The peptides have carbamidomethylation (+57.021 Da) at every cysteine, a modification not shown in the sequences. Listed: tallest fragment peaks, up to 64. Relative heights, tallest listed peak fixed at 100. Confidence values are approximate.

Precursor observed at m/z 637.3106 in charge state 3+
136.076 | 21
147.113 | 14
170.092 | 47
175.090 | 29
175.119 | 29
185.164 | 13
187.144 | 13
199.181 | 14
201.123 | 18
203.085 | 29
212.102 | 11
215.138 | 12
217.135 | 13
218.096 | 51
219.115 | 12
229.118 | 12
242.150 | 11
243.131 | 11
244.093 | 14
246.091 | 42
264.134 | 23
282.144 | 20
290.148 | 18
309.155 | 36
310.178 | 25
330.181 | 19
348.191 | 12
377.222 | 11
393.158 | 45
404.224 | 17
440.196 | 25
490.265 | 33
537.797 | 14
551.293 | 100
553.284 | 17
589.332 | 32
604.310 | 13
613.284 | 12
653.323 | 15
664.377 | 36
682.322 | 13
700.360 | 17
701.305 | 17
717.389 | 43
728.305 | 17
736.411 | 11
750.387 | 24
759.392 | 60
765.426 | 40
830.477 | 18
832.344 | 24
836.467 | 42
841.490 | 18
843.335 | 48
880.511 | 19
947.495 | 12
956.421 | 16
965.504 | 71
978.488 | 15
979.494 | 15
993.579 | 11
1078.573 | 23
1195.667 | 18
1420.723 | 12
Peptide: NMFPPNMIEATIFQTR (90%)
Error: -6.6 ppm
Intensity explained: 50%
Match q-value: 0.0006
Protein match: Amino acid transporter (PSYICH_LOCUS15318, A0A9P0DFJ9)
Peaks accounted for:
175.119	y1
187.144	internal TI-28
212.102	internal PN
215.138	internal TI
218.096	a2
243.131	internal IE
246.091	b2
309.155	internal PPN
393.158	b3
404.224	y3
440.196	internal PPNM
490.265	internal TIFQ
551.293	y4
664.377	y5
682.322	internal PPNMIE
701.305	b6
750.387	y13-18(2+)
759.392	y13(2+)
765.426	y6
832.344	b7
836.467	y7
947.495	y8-18
965.504	y8
1420.723	y12

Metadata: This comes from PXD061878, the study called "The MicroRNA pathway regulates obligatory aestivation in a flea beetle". The sample was taken from Psylliodes chrysocephalus. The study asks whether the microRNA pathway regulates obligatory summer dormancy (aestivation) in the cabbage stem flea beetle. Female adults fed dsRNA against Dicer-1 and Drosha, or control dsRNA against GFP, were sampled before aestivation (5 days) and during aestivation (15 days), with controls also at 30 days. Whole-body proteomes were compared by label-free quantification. Sample conditions: material: whole body, adult females (pool of 4). The digestion used trypsin. Run on Q Exactive, fragmented with HCD.